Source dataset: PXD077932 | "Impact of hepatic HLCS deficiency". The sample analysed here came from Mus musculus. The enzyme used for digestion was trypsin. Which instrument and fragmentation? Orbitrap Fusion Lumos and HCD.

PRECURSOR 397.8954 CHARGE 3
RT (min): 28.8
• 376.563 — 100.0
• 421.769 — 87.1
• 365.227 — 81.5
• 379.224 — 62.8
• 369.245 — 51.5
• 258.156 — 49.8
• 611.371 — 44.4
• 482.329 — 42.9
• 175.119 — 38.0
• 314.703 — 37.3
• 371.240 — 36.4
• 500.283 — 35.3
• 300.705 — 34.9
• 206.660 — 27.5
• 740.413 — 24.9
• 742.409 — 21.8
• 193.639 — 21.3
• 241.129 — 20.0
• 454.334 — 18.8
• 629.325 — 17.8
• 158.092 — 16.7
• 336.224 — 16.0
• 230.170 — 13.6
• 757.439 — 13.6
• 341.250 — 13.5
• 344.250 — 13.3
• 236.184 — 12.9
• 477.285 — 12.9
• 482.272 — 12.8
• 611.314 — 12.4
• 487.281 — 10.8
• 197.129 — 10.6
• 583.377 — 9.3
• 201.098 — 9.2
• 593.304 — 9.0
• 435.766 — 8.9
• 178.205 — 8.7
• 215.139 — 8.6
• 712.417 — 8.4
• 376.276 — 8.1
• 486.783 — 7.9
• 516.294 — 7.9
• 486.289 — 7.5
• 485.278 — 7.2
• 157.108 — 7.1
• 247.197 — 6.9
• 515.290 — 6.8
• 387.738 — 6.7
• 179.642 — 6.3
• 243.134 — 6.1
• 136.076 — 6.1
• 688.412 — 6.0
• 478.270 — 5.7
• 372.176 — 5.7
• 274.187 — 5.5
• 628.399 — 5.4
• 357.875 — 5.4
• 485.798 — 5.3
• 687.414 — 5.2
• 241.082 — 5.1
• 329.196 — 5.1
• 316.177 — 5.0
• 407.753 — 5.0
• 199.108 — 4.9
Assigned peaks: y1-H2O (157.11); y1-NH3 (158.09); y1 (175.12); b1^2 (193.64); intact tag (230.17); y2-CH4SO (258.16); b3^2 (314.70); y3-CH4SO (371.24); int(LEE) (372.18); precursor-CH4SO^3 (376.56); b4^2 (379.22); b5^2 (435.77); b2-NH3 (482.33); b6-H2O^2 (500.28); b3-NH3 (611.37); b3 (628.40); y5-CH4SO (629.33); b4-NH3 (740.41); y6-CH4SO (742.41); b4 (757.44)
Candidates:
1. (tmt)-RLEEIM(ox)R: near certain
PTMs: a TMT 6/10/11-plex tag on the N-terminus and oxidation on M6
Calculated monoisotopic mass: 1190.6644 Da
Mass error: -0.1 ppm
Matched intensity: 49%
Cleavages seen: 5 of 6
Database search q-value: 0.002
Protein match: Ensconsin (Map7, O88735)
Location: 585-591
Protein's organism: Mus musculus
Precursor neutral mass: 1190.664 Da
Stretches of unproven order: L2-E3